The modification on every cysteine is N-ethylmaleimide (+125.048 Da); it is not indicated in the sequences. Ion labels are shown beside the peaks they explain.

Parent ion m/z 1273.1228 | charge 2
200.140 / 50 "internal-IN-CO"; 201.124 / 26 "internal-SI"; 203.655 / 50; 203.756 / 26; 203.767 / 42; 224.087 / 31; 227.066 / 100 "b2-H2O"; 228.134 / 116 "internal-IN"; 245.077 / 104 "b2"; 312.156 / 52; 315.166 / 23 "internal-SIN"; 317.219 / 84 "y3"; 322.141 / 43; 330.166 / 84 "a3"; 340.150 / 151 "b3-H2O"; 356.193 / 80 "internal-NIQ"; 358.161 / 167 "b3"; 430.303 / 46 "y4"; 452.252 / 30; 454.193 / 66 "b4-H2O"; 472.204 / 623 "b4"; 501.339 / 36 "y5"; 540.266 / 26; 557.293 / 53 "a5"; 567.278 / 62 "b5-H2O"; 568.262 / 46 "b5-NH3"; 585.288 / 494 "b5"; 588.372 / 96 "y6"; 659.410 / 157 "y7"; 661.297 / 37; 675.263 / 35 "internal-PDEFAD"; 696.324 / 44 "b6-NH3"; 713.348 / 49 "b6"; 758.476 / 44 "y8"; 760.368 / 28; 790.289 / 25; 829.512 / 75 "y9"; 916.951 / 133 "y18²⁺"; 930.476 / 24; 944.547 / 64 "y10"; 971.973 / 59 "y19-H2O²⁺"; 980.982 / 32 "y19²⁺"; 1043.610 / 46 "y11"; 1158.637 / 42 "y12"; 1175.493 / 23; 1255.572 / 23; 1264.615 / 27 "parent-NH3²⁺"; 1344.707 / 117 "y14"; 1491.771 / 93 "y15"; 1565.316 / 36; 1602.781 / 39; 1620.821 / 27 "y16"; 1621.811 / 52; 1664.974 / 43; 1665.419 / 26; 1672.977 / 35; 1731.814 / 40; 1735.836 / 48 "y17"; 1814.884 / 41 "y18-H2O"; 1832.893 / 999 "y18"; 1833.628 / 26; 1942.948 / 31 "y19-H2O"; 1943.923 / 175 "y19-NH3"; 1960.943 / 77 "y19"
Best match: [+42.0106]-DSINIQPDEFADDVDAVASALGLK
Chance of being right: 0.85
PTMs: acetylation on the N-terminus
Calculated monoisotopic mass: 2544.2231 Da
Precursor mass error: +3.1 ppm
Explained intensity: 87%
Bond coverage: 19 of 23
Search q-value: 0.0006
From protein: Nuclear protein localization protein 4 homolog (Npl4, Q9VBP9)
Protein positions: 317-340
Organism: Drosophila melanogaster

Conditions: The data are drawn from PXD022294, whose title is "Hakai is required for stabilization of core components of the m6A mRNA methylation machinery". The sample was obtained from Drosophila melanogaster. The sample: strain: S2R+; material: cells; silac mix: Hakai knockdown (heavy) vs lacZ control knockdown (light), forward. Digest: trypsin. The instrument was Q Exactive Plus, and the fragmentation method was HCD.